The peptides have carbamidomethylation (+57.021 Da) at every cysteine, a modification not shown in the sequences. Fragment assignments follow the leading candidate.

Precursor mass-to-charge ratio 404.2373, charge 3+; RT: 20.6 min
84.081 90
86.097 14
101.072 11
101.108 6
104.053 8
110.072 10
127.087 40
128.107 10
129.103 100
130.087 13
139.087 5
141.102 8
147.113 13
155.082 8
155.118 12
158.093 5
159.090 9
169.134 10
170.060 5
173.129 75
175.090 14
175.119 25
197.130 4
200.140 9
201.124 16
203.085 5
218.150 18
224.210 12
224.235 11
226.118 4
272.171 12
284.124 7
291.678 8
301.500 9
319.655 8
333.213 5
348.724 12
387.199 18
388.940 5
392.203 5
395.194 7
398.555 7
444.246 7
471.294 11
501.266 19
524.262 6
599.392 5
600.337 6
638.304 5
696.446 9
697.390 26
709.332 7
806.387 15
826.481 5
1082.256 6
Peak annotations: y1 +K = 147.113, y2 +A = 218.150, y4 +PE = 444.246, y5 +G = 501.266, y6 +V = 600.337, y7 +P = 697.390, b2 2+ +KW = 158.093, y1-H2O = 129.103, y1-NH3 = 130.087, y2-H2O = 200.140, y2-NH3 = 201.124, a1 = 101.108, imm K-NH3 = 84.081, imm W = 159.090
Interpretation: KWAKPVGPEAK (secure)
Chemical formula: C57H91N15O14
Calculated monoisotopic mass: 1209.6870 Da
Mass error: +2.5 ppm
Explained intensity: 42%
Cleavages seen: 7 of 10
Precursor neutral mass: 1209.690 Da
Residues whose order the peaks leave open: K1-W2, A3-K4, P8-E9
Further peaks fit a co-eluting peptide: TVAMPANHPDR/3 at m/z 403.53, with y1 = 175.119, y3 = 387.199, y4 = 524.262, y5 = 638.304, y7 = 806.387

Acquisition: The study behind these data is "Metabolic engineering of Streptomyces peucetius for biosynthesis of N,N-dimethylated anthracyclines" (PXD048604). The biological source of the sample is Streptomyces peucetius subsp. caesius. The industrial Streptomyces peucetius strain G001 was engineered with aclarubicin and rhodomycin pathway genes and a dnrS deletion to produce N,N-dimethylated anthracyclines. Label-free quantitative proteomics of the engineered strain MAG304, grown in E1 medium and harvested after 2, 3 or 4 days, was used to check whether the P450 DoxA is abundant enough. Enzyme used for proteolysis: trypsin. Instrument used: Q Exactive HF. Fragmentation used: HCD.